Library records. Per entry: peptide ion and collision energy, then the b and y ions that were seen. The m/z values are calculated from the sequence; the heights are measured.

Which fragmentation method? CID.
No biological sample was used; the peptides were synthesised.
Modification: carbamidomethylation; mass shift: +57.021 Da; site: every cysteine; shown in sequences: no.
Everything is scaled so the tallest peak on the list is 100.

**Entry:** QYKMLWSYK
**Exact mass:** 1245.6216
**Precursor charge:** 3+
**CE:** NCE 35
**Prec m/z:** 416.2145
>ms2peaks
397.208 [100] "y3"
583.287 [100] "y4"
292.129 [50] "b2"
310.176 [33] "y2"
551.265 [17] "b4"
END

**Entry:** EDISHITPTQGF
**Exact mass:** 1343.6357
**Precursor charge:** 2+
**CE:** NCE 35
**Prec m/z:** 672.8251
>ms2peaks
549.267 [100] "y5"
796.384 [84] "b7"
550.790 [36] "y10^2"
590.286 [25] "b11^2"
650.314 [22] "y6"
561.775 [14] "b10^2"
695.336 [14] "b6"
1122.543 [12] "b10"
994.484 [7] "b9"
223.108 [6] "y2"
582.252 [6] "b5"
351.166 [5] "y3"
398.695 [3] "b7^2"
608.304 [3] "y11^2"
893.436 [3] "b8"
987.489 [3] "y9"
452.214 [2] "y4"
497.746 [2] "b9^2"
763.398 [2] "y7"
900.457 [2] "y8"
1179.564 [2] "b11"
445.193 [1] "b4"
1100.573 [1] "y10"
END

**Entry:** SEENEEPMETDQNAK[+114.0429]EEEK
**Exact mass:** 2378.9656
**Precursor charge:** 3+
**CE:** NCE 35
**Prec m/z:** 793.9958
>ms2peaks
831.867 [100] "y13^2"
961.458 [17] "y7"
1082.453 [16] "y17^2"
896.389 [15] "y14^2"
718.253 [11] "b6"
1017.931 [11] "y16^2"
589.210 [7] "b5"
653.299 [7] "y10^2"
776.378 [7] "y5"
534.241 [3] "y4"
346.124 [2] "b3"
460.167 [2] "b4"
545.262 [2] "y8^2"
602.776 [2] "y9^2"
783.341 [2] "y12^2"
847.416 [2] "y6"
1075.388 [2] "b9"
1089.517 [2] "y8"
END

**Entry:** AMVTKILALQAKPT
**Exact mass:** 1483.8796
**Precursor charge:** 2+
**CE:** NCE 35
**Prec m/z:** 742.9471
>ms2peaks
1268.776 [100] "b12"
1140.681 [81] "b11"
683.418 [57] "b13^2"
941.585 [57] "b9"
954.598 [40] "y9"
1069.644 [40] "b10"
757.464 [39] "b7"
828.501 [37] "b8"
841.514 [34] "y8"
644.380 [33] "b6"
657.393 [29] "y6"
728.430 [24] "y7"
1082.693 [24] "y10"
634.892 [23] "b12^2"
217.118 [21] "y2"
544.309 [15] "y5"
403.201 [13] "b4"
345.213 [11] "y3"
416.250 [9] "y4"
531.296 [7] "b5"
570.844 [6] "b11^2"
541.850 [5] "y10^2"
707.429 [5] "y13^2"
535.326 [4] "b10^2"
641.908 [4] "y12^2"
471.296 [2] "b9^2"
592.374 [2] "y11^2"
379.236 [1] "b7^2"
414.754 [1] "b8^2"
421.261 [1] "y8^2"
1183.741 [1] "y11"
END

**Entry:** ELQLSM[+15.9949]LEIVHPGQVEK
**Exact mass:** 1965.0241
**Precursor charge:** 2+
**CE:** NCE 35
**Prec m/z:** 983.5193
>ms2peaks
657.357 [100] "y6"
794.416 [63] "y7"
1309.682 [42] "b11"
893.484 [34] "y8"
1006.568 [27] "y9"
1135.611 [25] "y10"
1248.695 [17] "y11"
1482.762 [17] "y13"
1172.623 [15] "b10"
798.427 [14] "y14^2"
960.471 [14] "b8"
560.304 [12] "y5"
1073.555 [12] "b9"
862.456 [10] "y15^2"
796.411 [7] "b14^2"
831.428 [7] "b7"
910.467 [7] "b16^2"
1395.730 [7] "y12"
371.193 [5] "b3"
718.344 [5] "b6"
741.885 [5] "y13^2"
918.998 [5] "y16^2"
1595.846 [5] "y14"
375.224 [3] "y3"
484.277 [3] "b4"
503.282 [3] "y4"
571.309 [3] "b5"
703.871 [3] "b12^2"
845.945 [3] "b15^2"
1591.815 [3] "b14"
1690.883 [3] "b15"
732.382 [2] "b13^2"
1819.926 [2] "b16"
END

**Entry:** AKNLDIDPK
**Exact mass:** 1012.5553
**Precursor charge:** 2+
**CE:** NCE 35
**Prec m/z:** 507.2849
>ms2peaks
770.404 [100] "b7"
244.166 [70] "y2"
700.388 [23] "y6"
472.277 [11] "y4"
542.293 [9] "b5"
314.182 [8] "b3"
655.377 [6] "b6"
427.266 [5] "b4"
587.304 [5] "y5"
471.766 [4] "y8^2"
359.193 [3] "y3"
867.457 [2] "b8"
147.113 [1] "y1"
350.697 [1] "y6^2"
385.706 [1] "b7^2"
END